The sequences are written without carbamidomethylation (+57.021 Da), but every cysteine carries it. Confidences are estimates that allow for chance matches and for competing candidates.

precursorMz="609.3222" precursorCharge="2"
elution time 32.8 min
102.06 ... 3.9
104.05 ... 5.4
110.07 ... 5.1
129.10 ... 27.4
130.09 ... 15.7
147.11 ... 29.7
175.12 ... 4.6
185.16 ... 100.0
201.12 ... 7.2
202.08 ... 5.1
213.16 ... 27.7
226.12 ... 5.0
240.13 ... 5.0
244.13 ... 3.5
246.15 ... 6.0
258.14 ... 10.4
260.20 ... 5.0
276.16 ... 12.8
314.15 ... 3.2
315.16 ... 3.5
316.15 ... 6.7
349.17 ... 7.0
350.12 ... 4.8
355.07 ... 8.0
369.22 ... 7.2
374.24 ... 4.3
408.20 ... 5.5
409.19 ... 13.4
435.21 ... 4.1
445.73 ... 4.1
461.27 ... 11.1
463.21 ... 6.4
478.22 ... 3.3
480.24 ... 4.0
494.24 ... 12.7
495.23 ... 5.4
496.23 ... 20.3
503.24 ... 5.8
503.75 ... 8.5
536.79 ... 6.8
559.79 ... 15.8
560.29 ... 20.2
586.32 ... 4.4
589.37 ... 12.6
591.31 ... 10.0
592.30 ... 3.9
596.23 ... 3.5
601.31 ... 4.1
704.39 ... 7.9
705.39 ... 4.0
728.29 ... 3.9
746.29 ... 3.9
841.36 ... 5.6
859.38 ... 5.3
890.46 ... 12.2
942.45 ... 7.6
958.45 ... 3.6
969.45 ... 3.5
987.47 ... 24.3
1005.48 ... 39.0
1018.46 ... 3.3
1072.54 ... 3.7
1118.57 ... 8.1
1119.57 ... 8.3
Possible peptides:
- VLS[Formyl]GEDKSNIK (highly likely)
Precursor error: -0.1 ppm | Bond coverage: 9 of 10 | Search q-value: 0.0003
Annotated peaks:
mz,ion
102.06,imm(E)
129.10,y1-18
130.09,y1-17
147.11,y1
185.16,a2
202.08,int. SN
213.16,b2
244.13,int. DK
260.20,y2
374.24,y3
445.73,y8^2+
461.27,y4
494.24,y9-18^2+
503.24,y9^2+
559.79,y10^2+
560.29,y10^2+ isotope
589.37,y5
704.39,y6
890.46,y8
958.45,b9
987.47,y9-18
1005.48,y9
1118.57,y10
1119.57,y10 isotope

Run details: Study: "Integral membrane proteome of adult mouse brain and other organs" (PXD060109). The analysed material came from Mus musculus. Protease: trypsin.